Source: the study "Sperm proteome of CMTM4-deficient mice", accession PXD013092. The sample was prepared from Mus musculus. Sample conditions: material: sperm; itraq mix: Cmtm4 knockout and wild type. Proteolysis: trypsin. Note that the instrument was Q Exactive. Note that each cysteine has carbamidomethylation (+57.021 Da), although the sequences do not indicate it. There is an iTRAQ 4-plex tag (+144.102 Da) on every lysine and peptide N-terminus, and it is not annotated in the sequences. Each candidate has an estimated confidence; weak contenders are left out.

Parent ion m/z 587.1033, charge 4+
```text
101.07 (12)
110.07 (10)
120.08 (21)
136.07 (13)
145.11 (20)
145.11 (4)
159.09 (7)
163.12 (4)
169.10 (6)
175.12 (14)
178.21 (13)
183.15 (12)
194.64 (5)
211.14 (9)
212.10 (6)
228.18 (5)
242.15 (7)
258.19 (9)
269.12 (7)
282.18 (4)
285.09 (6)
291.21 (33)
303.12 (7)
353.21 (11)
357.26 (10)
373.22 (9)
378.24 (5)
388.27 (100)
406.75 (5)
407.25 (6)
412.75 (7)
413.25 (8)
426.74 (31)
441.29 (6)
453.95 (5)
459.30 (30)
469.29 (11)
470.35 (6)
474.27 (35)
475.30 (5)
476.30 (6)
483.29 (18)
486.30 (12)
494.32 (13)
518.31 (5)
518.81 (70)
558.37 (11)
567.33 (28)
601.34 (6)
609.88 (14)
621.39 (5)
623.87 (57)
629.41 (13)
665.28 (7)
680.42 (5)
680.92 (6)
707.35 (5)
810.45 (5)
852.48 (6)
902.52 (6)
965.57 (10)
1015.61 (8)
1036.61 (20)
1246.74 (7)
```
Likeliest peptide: LVHPNFIAPLLQASAAVAPK (confidence 99%)
Formula: C105[13C]6H181N27[15N]2O26
Calculated mass: 2344.3875 Da
Intensity explained: 70%
Bond coverage: 15 of 19
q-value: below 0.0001
Measured neutral mass: 2344.384 Da
Stretches of unproven order: P4-N5, Q12-A15
Peak annotations: {"291.21": "y1", "388.27": "y2", "194.64": "y2++", "459.30": "y3", "558.37": "y4", "629.41": "y5", "258.19": "b1", "357.26": "b2", "494.32": "b3", "353.21": "b5++", "852.48": "b6", "426.74": "b6++", "965.57": "b7", "483.29": "b7++", "1036.61": "b8", "518.81": "b8++", "567.33": "b9++", "1246.74": "b10", "623.87": "b10++", "680.42": "b11++", "441.29": "y3-H2O", "169.10": "int(AP)", "183.15": "int(PL-CO)", "211.14": "int(PL)", "212.10": "int(PN)", "242.15": "int(LQ)", "282.18": "int(IAP)", "101.07": "Imm-Q", "110.07": "Imm-H", "120.08": "Imm-F", "145.11": "cleaved tag", "680.92": "b11++ M+1"}